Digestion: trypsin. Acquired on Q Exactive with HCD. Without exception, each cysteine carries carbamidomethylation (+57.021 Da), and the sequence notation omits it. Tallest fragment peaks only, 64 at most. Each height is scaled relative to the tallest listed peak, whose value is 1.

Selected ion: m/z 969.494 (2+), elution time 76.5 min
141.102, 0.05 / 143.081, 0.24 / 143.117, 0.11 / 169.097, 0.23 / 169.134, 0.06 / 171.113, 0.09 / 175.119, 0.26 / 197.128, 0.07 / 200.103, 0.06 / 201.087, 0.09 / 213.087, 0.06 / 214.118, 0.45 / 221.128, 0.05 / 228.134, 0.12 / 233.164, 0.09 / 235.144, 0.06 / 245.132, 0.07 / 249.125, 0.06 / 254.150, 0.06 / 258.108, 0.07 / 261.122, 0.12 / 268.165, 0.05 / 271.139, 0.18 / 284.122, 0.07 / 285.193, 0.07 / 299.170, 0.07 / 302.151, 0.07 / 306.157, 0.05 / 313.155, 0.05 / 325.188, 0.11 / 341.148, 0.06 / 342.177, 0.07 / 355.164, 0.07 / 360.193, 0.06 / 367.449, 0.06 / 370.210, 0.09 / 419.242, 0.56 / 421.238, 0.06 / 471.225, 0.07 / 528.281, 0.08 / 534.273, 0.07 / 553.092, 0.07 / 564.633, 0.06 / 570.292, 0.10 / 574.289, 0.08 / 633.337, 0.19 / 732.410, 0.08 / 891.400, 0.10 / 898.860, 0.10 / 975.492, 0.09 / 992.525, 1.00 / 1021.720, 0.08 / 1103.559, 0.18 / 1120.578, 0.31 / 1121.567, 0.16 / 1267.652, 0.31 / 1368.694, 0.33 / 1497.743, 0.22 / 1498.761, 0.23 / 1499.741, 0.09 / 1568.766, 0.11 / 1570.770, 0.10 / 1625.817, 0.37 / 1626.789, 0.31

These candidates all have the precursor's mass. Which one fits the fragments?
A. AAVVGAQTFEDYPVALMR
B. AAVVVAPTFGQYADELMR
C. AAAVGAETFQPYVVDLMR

It's C: AAAVGAETFQPYVVDLMR.

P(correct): 99%
What each peak is: b_2 (143.081) | int AV-CO (143.117) | int AV (171.113) | y_1 (175.119) | int AE (201.087) | b_3 (214.118) | int TF-CO (221.128) | int AVG (228.134) | int LM (245.132) | int TF (249.125) | int GAE (258.108) | int PY (261.122) | int AAVG (299.170) | y_2 (306.157) | int PYV (360.193) | b_5 (370.210) | y_3 (419.242) | y_4 (534.273) | b_7 (570.292) | int PYVVD (574.289) | y_5 (633.337) | y_6 (732.410) | y_8-NH3 (975.492) | y_8 (992.525) | y_9-NH3 (1103.559) | y_9 (1120.578) | y_10 (1267.652) | y_11 (1368.694) | y_12 (1497.743) | y_13 (1568.766) | y_14 (1625.817)